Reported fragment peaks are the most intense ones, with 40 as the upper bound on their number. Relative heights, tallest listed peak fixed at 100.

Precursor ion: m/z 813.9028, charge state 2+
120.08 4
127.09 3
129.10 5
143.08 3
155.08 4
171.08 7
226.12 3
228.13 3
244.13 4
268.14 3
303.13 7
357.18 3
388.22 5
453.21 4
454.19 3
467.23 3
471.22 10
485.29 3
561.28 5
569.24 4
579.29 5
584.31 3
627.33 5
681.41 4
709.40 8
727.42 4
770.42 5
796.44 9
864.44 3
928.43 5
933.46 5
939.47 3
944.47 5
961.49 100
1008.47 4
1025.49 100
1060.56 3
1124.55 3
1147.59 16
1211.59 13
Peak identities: 171.08 [b2-18], 228.13 [int. GGI], 303.13 [b4], 584.31 [b7-18], 627.33 [y7], 864.44 [y10-64], 928.43 [y10], 961.49 [y11-64], 1025.49 [y11], 1060.56 [y12-64], 1124.55 [y12], 1147.59 [y13-64], 1211.59 [y13]
First choice: STGGISVPGPM[Oxidation]GPSGPRG
P(correct): 0.90
Modifications: oxidation on M11; Error: +4.8 ppm; Share of listed intensity explained: 69%; Cleavages seen: 6 of 17; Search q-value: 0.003; Source protein: Collagen alpha-1(I) chain (COL1A1, P02452); Location: 171-188; Organism: Homo sapiens; Order taken from the database: S1-G4, G9-M11, G12-G18

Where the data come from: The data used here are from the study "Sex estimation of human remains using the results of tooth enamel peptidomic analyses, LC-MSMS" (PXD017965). This sample is of Homo sapiens origin. Sample conditions: material: tooth enamel (archaeological remains). These are peptides measured without any protease digest. Acquisition was done on Q Exactive.